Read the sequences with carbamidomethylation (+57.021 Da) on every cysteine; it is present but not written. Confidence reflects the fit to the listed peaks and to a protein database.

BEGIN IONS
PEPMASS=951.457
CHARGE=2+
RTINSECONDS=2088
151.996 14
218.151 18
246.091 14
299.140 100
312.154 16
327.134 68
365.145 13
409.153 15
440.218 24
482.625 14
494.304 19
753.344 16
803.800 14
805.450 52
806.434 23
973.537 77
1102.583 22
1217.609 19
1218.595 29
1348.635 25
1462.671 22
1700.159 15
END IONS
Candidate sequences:
* YYLNMDEPAPVDYIAK, very strong
Modifications: none; Elemental formula: C88H128N18O27S; Explained intensity: 76%; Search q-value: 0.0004
Fragment annotation: y2+ (218.151) | int NM (246.091) | a2+ (299.140) | int PVD (312.154) | b2+ (327.134) | b3+ (440.218) | y4+ (494.304) | y7+ (805.450) | y9+ (973.537) | y10+ (1102.583) | y11+ (1217.609) | y12+ (1348.635) | y13+ (1462.671)

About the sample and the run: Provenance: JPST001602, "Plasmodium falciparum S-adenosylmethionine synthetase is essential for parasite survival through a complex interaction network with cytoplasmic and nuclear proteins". Peptides were generated by digestion with trypsin. Ion dissociation was performed by HCD.